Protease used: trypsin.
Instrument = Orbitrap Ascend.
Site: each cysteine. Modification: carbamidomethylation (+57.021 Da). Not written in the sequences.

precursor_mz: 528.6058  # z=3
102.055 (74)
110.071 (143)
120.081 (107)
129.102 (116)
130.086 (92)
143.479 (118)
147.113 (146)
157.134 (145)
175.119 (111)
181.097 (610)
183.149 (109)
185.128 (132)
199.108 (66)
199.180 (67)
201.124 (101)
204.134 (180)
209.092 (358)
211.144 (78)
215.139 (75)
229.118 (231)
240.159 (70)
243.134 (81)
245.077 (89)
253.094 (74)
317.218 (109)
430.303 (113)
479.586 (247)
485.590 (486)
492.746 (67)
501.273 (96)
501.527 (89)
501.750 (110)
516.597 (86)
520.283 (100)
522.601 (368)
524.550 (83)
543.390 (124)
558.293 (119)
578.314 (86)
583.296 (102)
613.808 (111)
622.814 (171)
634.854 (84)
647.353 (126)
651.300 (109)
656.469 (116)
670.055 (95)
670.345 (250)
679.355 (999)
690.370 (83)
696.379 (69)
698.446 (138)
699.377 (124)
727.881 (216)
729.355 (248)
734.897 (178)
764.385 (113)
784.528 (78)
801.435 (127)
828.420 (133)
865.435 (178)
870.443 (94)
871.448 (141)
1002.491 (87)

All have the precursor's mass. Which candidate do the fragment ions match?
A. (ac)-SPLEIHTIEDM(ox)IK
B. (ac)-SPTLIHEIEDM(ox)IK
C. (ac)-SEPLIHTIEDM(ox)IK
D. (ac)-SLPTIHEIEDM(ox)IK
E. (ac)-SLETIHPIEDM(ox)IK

A = (ac)-SPLEIHTIEDM(ox)IK.

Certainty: 0.90
Peak assignments: 679.355 [y11++]; 485.590 [y12+++]; 522.601 [precursor-H2O+++]; 209.092 [b2-H2O]; 670.345 [y11-H2O++]; 727.881 [y12++]; 865.435 [y7]; 622.814 [y10++]; 147.113 [y1]; 110.071 [imm. H]; 801.435 [y7-CH4SO]; 647.353 [y11-CH4SO++]; 558.293 [y9++]; 129.102 [y1-H2O]; 764.385 [y6]; 613.808 [y10-H2O++]; 501.750 [y8++]; 651.300 [y5]; 130.086 [y1-NH3]; 1002.491 [y8]; 102.055 [a1]; 492.746 [y8-H2O++]; 199.108 [a2]